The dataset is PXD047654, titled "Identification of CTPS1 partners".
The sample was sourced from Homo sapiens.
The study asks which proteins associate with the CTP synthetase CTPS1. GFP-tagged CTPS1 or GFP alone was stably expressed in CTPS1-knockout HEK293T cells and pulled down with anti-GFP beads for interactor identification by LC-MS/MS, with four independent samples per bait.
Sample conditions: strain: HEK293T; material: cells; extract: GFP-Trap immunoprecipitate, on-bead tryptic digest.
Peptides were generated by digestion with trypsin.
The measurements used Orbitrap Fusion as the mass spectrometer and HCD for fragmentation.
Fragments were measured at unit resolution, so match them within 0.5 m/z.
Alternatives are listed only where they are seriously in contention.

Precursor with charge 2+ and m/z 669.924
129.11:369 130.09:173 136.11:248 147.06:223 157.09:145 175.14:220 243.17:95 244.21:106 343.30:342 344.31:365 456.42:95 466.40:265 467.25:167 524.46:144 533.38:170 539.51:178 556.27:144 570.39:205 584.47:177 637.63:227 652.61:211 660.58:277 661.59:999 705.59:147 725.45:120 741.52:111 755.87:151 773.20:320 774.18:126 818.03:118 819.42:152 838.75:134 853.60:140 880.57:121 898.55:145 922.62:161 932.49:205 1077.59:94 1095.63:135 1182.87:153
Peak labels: a1 = 129.11 | y1-18 = 157.09 | y1 = 175.14 | y6^2+ = 343.30 | b10^2+ = 533.38 | b7 = 725.45 | b8 = 838.75 | y8 = 853.60 | y11 = 1182.87
Ranked matches:
#1 RMVVPAALKVVR: 99%
Theoretical neutral mass: 1337.8329 Da
Neutral mass: 1337.833 Da